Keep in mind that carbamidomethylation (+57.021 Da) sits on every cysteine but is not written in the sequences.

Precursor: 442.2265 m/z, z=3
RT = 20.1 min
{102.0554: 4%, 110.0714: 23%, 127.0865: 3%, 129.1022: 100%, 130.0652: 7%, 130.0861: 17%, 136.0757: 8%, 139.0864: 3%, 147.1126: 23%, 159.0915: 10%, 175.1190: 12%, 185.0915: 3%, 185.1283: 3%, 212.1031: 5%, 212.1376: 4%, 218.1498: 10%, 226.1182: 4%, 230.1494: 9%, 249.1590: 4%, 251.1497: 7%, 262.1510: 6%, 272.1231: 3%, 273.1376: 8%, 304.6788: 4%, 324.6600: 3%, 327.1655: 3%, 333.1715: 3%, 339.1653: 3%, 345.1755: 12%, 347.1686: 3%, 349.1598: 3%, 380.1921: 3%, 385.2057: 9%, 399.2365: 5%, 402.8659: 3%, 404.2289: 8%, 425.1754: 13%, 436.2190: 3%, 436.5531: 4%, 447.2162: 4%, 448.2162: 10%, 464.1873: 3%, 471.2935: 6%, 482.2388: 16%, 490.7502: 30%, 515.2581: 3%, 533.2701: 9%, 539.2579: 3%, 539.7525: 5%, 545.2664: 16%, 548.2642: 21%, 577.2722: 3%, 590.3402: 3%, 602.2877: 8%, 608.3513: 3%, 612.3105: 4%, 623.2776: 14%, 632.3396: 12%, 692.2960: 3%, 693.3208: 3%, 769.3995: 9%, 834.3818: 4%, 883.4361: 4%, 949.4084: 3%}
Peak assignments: y1 (147.1126) | y2 (218.1498) | y3 (404.2289) | y4 (533.2701) | y5 (632.3396) | y6 (769.3995) | y6^2 (385.2057) | y7 (883.4361) | y8^2 (490.7502) | y9^2 (548.2642) | y10^2 (612.3105) | b2 (230.1494) | b3 (345.1755) | b6^2 (347.1686) | y1-H2O (129.1022) | y1-NH3 (130.0861) | y4-H2O (515.2581) | y8-NH3^2 (482.2388) | y9-H2O^2 (539.2579) | y9-NH3^2 (539.7525) | b2-H2O (212.1376) | b3-H2O (327.1655) | precursor-H2O^3 (436.2190) | precursor-NH3^3 (436.5531) | internal-PN (212.1031) | internal-PNH (349.1598) | internal-DPNH (464.1873) | internal-PNHVE (577.2722) | immonium E (102.0554) | immonium H (110.0714) | immonium W (159.0915)
Suggested sequence: TKDPNHVEWAK - 99%
Modifications: none
Chemical formula: C59H89N17O18
Error: +0.4 ppm
Matched intensity: 67%
Protein: C-CAP/cofactor C-like domain-containing protein (AXG93_613s1030, A0A176VNS2)
Organism: Marchantia polymorpha
Measured neutral mass: 1323.658 Da
Order taken from the database: none

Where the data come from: The sample under study is from Marchantia polymorpha. Recorded for this sample: run type: fraction series; material: thallus with rhizoids; pooled conditions: Tak-1, Tak-2, Mpfer-1, Mpmri-1; extract: strong cation exchange fractionation; fraction: SCX fraction 8. Protease: trypsin. Precursors were fragmented using HCD; instrument: Q Exactive Plus.